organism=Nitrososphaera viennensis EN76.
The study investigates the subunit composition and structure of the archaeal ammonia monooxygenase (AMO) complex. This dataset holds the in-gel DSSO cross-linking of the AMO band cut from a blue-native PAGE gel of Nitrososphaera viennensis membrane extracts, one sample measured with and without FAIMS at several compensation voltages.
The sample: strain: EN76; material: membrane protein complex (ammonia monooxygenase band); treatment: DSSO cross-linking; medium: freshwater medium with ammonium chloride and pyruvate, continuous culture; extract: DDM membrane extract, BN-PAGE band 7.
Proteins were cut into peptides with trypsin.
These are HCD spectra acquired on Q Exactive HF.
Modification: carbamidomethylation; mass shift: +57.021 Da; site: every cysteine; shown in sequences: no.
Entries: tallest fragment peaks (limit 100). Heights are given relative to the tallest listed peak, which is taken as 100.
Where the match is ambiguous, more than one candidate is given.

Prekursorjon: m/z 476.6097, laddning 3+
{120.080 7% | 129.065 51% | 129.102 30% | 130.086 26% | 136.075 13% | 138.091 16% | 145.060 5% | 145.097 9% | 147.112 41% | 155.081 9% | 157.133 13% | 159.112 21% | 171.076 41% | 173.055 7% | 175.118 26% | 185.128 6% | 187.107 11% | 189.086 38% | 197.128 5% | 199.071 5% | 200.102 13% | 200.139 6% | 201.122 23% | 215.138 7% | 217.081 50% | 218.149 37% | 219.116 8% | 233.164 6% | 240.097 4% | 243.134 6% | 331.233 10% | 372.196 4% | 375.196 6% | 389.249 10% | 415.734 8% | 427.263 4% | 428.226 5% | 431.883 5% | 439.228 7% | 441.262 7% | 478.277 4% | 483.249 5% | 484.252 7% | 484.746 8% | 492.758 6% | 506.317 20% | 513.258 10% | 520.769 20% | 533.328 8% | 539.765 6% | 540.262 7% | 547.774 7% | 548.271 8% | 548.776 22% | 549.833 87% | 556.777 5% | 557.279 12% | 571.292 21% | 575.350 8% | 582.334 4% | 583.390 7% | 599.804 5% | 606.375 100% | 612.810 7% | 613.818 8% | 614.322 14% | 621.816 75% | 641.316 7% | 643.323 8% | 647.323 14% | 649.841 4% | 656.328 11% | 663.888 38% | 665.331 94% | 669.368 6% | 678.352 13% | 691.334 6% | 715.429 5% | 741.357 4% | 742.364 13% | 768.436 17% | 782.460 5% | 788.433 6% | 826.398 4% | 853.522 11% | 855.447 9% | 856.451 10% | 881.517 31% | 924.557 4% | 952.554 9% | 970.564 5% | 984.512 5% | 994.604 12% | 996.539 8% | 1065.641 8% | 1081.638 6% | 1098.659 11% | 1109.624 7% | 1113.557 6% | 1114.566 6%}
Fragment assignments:
y1-H2O	129.102
y1-NH3	130.086
y1	147.112
a2	189.086
b2-H2O	199.071
y2-H2O	200.139
y2-NH3	201.122
b2	217.081
y2	218.149
y3	331.233
int TNR	372.196
y9(2+)	506.317
y10(2+)	549.833
y11(2+)	606.375
y12(2+)	663.888
y9-NH3	994.604
y10-NH3	1081.638
y10	1098.659
Peptide matches:
1) TDISTNRPIVLAK	0.99
Chemical formula: C62H110N18O20 | Monoisotopic mass: 1426.8144 Da | Precursor mass error: -5.0 ppm | Intensity explained: 36% | Protein match: Type 2 DNA topoisomerase 6 subunit B (top6B, A0A060HNR0) | Location: 177-189 | Organism: Nitrososphaera viennensis | Observed mass: 1426.807 Da | Order not shown by the fragments: T5-V10